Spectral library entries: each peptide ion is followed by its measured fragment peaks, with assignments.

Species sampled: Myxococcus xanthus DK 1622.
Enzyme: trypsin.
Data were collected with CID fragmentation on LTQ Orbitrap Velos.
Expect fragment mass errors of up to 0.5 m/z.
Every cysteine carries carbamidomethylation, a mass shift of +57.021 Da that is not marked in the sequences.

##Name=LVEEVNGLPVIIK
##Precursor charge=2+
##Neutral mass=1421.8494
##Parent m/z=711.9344
peak,m/z,Intensity,annotation
1,373.3,162,y3
2,466.3,249,
3,525.3,236,
4,565.4,245,
5,569.4,769,y5
6,570.3,296,b5
7,597.3,218,
8,605.9,186,y11^2
9,646.1,156,
10,654.2,157,
11,657.4,173,
12,666.4,167,b6-18
13,667.4,257,b6-17
14,668.4,173,
15,679.1,242,
16,682.5,188,y6
17,683.4,219,
18,684.4,277,b6
19,693.5,680,
20,694.4,766,
21,695.4,242,
22,701.9,200,
23,703.0,478,prec-18^2
24,739.6,513,y7
25,807.4,177,
26,853.6,1000,y8
27,854.6,391,
28,878.5,323,
29,879.5,208,
30,952.7,227,y9
31,969.7,163,
32,981.6,161,
33,991.5,162,
34,1050.6,229,b10
35,1051.6,256,
36,1081.7,179,y10
37,1163.7,164,b11
38,1179.6,266,
39,1180.6,154,
40,1210.7,306,y11
//
Chance of being right: 99%